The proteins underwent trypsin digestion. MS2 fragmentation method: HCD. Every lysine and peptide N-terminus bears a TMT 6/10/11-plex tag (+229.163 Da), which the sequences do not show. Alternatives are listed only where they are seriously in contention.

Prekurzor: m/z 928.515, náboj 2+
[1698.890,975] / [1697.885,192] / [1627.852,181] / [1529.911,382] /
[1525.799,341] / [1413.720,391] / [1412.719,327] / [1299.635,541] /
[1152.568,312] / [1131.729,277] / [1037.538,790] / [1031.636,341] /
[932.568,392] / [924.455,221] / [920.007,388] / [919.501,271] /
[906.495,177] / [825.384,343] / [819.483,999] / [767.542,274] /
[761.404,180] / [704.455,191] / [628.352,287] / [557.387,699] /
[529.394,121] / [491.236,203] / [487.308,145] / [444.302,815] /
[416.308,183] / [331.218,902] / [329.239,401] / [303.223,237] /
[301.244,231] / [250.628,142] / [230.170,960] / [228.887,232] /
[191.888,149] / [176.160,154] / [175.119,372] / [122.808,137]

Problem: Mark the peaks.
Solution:
ion	m/z
y1 +R	175.12
y7	825.38
y8 +V	924.46
y9 +L	1037.54
y10 +D	1152.57
y11 +F	1299.64
y12 +L	1412.72
y13 +L	1525.80
b1 +T	331.22
b2 +L	444.30
b3 +L	557.39
b4 +F	704.46
b5 +D	819.48
b6 +L	932.57
b7 +V	1031.64
a1	303.22
a2	416.31
a3	529.39
parent-H2O++	919.50
tag ion	230.17
parent-H2O++ isotope	920.01
y12 isotope	1413.72

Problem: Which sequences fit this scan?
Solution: TLLFDLVSNNAYTR, high

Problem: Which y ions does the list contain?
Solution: y1, y7, y8, y9, y10, y11, y12 and y13.

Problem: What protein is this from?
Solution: SIS domain-containing protein (agaS, A0AAP8IZZ0), residues 283 to 296 (shared; other genes: 1).

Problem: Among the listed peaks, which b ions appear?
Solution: b1, b2, b3, b4, b5, b6 and b7.